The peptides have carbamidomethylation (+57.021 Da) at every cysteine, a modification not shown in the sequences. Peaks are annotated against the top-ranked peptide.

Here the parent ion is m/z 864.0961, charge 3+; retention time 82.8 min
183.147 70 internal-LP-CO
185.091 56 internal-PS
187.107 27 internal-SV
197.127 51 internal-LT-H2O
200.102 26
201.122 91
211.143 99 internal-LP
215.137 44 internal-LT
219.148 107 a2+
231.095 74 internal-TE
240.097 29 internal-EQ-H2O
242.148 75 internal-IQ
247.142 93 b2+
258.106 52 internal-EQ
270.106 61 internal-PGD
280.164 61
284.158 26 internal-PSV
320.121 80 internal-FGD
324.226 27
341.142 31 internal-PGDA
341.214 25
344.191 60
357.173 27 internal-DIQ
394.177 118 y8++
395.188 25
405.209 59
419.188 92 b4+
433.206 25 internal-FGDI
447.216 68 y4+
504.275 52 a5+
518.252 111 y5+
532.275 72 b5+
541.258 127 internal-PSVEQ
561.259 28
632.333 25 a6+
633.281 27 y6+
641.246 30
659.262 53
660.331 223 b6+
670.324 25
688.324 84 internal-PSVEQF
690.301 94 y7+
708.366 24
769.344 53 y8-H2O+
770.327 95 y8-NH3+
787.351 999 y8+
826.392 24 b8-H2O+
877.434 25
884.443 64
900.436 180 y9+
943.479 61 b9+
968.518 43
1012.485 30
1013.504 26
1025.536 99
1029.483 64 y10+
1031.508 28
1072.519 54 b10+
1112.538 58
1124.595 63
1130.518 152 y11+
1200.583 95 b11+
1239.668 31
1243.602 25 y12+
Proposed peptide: VFGDIQPSVEQFLTELPGDANGEK [almost certain, 99%]
Chemical formula: C115H176N28O40 | Theoretical neutral mass: 2589.2599 Da | Mass error: +2.5 ppm | Bonds covered: 16 of 23 | Protein match: Peptidase M16C associated domain-containing protein (PHATRDRAFT_232, B7FSD7) | Location: 764-787 | Order not shown by the fragments: V1-F2, G3-D4, P7-V9, N21-K24

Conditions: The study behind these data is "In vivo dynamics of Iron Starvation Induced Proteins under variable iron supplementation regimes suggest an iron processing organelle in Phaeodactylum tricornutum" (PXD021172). In terms of species, the sample is from Phaeodactylum tricornutum. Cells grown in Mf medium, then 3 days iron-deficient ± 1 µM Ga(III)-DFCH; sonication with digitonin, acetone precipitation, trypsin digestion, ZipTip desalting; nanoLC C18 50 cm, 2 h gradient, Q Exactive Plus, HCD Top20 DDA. Conditions of this sample: material: cells. Protease: trypsin. The peptides were measured on Q Exactive Plus.